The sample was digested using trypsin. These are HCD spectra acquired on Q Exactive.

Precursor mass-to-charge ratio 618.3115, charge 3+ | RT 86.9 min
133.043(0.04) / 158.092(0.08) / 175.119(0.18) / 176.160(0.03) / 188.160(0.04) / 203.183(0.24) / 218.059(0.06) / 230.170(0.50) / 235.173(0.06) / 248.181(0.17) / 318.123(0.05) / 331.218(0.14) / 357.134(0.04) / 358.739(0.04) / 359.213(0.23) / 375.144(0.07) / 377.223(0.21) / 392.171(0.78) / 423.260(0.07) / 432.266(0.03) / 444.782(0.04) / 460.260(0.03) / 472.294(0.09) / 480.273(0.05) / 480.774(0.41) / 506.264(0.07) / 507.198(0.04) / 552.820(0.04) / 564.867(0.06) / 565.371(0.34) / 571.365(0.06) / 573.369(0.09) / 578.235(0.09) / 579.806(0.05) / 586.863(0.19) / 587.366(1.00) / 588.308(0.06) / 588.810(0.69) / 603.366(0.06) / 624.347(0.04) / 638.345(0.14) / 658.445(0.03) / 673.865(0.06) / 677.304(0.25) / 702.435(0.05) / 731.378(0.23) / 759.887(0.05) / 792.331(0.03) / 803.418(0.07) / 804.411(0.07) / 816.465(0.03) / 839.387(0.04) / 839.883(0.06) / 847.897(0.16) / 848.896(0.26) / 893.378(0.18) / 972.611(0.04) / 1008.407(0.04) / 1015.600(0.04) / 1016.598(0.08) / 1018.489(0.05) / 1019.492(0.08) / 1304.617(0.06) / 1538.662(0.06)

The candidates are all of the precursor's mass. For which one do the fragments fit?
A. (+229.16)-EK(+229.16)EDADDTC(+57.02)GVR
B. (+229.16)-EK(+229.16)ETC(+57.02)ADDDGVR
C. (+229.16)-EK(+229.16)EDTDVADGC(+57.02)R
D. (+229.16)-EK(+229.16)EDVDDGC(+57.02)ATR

Answer: C
Match counts for b and y ions: 7 for A, 5 for B, 17 for C and 7 for D.

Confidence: very high
Matched peaks: immonium C(cam) = 133.043 | y(1)-NH3 = 158.092 | y(1) = 175.119 | int GC(+57.02) = 218.059 | intact tag = 230.170 | y(2)-NH3 = 318.123 | a(1) = 331.218 | b(2)^2 = 358.739 | b(1) = 359.213 | y(3)-NH3 = 375.144 | y(3) = 392.171 | b(3)^2 = 423.260 | b(4)^2 = 480.774 | y(4) = 507.198 | y(5) = 578.235 | b(6)-H2O^2 = 579.806 | b(6)^2 = 588.810 | b(7)^2 = 638.345 | b(8)^2 = 673.865 | y(6) = 677.304 | b(9)^2 = 731.378 | b(10)^2 = 759.887 | y(7) = 792.331 | y(8) = 893.378 | y(9) = 1008.407